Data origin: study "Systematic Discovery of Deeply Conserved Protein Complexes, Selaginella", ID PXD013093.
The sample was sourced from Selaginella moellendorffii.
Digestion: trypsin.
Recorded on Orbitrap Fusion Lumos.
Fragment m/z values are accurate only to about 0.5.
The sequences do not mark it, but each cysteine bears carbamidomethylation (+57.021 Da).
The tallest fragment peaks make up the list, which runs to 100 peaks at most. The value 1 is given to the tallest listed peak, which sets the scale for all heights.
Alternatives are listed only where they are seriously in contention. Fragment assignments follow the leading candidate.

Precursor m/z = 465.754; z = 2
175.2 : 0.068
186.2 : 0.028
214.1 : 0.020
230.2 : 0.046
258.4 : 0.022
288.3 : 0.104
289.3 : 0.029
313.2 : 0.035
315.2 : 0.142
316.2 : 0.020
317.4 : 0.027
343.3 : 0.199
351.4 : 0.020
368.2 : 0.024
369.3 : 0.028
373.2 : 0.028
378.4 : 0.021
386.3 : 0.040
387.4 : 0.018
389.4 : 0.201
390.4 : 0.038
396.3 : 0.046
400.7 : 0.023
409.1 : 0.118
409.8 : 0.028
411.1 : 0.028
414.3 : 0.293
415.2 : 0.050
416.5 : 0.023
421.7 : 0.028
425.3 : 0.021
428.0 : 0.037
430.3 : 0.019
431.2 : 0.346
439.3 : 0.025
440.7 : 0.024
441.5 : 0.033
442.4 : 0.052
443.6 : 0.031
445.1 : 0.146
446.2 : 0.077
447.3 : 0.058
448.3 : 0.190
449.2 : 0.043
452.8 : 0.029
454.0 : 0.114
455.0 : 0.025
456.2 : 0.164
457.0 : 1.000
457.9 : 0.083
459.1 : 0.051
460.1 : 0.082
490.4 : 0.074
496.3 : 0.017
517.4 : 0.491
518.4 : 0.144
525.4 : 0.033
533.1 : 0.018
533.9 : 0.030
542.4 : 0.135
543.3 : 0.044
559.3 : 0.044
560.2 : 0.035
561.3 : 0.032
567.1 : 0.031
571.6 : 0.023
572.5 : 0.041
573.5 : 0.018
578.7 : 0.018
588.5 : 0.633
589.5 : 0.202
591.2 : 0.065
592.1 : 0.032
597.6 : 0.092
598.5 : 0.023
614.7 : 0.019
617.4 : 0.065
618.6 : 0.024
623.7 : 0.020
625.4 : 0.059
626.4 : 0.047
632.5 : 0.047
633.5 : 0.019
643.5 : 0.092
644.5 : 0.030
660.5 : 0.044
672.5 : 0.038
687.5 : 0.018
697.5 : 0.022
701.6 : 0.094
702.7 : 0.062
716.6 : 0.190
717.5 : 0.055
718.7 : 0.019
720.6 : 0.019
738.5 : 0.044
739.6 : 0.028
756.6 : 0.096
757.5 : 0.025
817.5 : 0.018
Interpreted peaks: y1 (175.2); b3 (230.2); y2 (288.3); b4 (343.3); y3 (389.4); y3+i (390.4); b5-H2O (396.3); y7(2+) (409.1); b5 (414.3); b5+i (415.2); p-H2O(2+) (457.0); y4 (517.4); y4+i (518.4); b6-NH3 (525.4); b6 (542.4); b6+i (543.3); y5 (588.5); y5+i (589.5); b7-H2O (625.4); b7 (643.5); b7+i (644.5); y6 (701.6); b8-H2O (738.5); b8 (756.6); b8+i (757.5)
Shortlist:
1. GGDLAQTIR (0.99)
Formula: C38H67N13O14
Theoretical neutral mass: 929.4930 Da
Share of listed intensity explained: 54%
Cleavages seen: 7 of 8
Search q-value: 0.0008
Precursor neutral mass: 929.493 Da
Order not fixed by the main ion series: none